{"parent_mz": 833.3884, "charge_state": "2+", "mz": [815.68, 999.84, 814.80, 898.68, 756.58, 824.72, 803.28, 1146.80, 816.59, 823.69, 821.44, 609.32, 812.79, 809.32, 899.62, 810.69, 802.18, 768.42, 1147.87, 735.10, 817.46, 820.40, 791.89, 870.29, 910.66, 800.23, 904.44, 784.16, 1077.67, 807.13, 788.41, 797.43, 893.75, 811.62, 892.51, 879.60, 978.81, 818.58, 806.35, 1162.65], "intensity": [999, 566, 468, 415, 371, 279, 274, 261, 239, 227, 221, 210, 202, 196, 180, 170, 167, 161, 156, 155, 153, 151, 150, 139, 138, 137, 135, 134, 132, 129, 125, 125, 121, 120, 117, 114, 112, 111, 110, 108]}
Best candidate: SEDSTFTAAFSDLFK
Reliability: 90%
Other contenders: none
PTMs: none | Backbone bonds with an ion: 5 of 14 | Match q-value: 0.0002 | Precursor neutral mass: 1664.762 Da
Labelled peaks:
609.32 → y(5)
756.58 → y(6)
768.42 → b(7)
821.44 → b(8)-H2O
824.72 → precursor-H2O 2+
892.51 → b(9)-H2O
898.68 → y(8)
899.62 → y(8) isotope
910.66 → b(9)
999.84 → y(9)
1146.80 → y(10)
1147.87 → y(10) isotope

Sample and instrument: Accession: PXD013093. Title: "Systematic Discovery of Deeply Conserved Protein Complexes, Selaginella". Sample origin: Selaginella moellendorffii. Sample conditions: run type: fraction series; material: green tissue; extract: native protein extract, size exclusion chromatography; fraction: SEC fraction 05. Enzyme: trypsin. Instrument | Orbitrap Fusion Lumos. Fragment tolerance: 0.5 m/z.